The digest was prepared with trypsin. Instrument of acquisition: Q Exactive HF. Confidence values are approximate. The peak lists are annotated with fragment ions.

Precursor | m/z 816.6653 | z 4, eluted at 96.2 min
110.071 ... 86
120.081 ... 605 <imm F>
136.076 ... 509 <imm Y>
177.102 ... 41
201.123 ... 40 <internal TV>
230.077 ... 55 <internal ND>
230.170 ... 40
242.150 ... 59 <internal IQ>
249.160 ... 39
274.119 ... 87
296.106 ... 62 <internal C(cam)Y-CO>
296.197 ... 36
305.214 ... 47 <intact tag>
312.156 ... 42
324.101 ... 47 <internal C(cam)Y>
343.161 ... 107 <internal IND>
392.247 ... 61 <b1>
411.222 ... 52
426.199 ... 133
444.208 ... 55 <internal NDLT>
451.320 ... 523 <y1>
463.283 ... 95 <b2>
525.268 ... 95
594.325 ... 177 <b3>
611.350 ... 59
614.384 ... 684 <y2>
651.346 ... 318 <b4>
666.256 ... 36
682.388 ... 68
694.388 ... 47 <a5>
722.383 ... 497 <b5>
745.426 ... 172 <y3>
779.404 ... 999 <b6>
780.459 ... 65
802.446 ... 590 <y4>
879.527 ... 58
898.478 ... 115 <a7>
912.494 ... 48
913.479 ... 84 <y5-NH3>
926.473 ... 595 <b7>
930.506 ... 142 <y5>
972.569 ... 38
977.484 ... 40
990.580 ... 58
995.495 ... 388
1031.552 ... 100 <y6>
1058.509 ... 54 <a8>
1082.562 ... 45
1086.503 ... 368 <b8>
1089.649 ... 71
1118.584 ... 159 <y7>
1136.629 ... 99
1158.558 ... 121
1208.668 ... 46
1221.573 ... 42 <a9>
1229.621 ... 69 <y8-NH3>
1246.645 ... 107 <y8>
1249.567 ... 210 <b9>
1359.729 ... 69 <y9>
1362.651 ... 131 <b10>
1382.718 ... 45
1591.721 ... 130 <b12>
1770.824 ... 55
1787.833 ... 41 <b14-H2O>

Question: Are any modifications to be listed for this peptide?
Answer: Yes, namely a TMTpro tag on the N-terminus, carbamidomethylation on C8 and a TMTpro tag on K24.

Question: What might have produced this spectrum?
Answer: (tmtpro)-SAMGAGFC(cam)YINDLTVIQSTQGMYK(tmtpro)
Match confidence: 0.99

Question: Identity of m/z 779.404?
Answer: Identity of m/z 779.404: b6 - the first 6 residues (SAMGAG), charge 1+.